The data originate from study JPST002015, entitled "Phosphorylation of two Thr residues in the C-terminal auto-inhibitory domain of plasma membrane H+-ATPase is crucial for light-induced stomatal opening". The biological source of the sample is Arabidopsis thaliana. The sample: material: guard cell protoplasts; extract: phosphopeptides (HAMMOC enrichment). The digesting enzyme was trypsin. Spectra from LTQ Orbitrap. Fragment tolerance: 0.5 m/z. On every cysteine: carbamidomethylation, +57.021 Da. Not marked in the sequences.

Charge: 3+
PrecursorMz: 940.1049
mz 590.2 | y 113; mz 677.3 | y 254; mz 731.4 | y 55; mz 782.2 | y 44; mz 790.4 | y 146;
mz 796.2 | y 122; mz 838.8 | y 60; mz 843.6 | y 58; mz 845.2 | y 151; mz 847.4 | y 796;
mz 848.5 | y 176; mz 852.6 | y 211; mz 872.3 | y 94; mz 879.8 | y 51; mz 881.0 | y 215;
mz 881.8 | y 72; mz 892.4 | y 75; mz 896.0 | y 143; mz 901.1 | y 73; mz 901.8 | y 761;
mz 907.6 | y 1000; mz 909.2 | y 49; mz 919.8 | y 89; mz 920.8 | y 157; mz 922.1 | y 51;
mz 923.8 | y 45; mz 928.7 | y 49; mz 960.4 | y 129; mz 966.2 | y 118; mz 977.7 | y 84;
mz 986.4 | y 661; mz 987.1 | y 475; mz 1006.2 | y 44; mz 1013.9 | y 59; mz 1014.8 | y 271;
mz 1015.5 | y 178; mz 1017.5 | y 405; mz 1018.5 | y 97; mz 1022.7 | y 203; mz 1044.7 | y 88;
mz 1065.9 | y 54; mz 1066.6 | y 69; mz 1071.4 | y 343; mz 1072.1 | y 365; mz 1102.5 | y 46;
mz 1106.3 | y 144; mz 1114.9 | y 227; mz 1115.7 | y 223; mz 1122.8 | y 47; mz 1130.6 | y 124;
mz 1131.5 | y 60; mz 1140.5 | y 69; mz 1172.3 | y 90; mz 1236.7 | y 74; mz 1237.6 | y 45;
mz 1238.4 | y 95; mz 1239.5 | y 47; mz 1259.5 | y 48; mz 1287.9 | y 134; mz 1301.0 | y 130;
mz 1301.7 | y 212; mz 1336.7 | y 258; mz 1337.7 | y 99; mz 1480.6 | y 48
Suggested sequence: DKKEDDNVTIT[Phospho]GYELGLGLSNEEAK
Confidence: low, 60%
Next best: DKKEDDNVT[Phospho]ITGYELGLGLSNEEAK (very low, 35%)
Observed mass: 2817.293 Da
Fragment annotation for the first candidate: 907.6 [p-H3PO4^3] | 847.4 [y8] | 901.8 [b15^2 or y24^3] | 986.4 [b17^2] | 1017.5 [y10] | 1071.4 [b19^2] | 1014.8 [b18^2] | 1336.7 [b24^2] | 677.3 [y6] | 1114.9 [b20^2] | 881.0 [b16-H3PO4^2] | 852.6 [b15-H3PO4^2] | 1022.7 [b19-H3PO4^2] | 848.5 [y8+i] | 845.2 [b14^2 or b7] | 790.4 [y7] | 1287.9 [b24-H3PO4^2 or y23^2] | 1301.0 [b23^2] | 960.4 [y9] | 1130.6 [y11] | 796.2 [b14-H3PO4^2] | 966.2 [b18-H3PO4^2] | 590.2 [y5] | 1018.5 [y10+i] | 1172.3 [b21^2] | 1044.7 [y19^2] | 892.4 [b15-H2O^2] | 1236.7 [b22^2] | 1140.5 [b10-H2O] | 1131.5 [y11+i] | 1065.9 [b20-H3PO4^2] | 1259.5 [y12]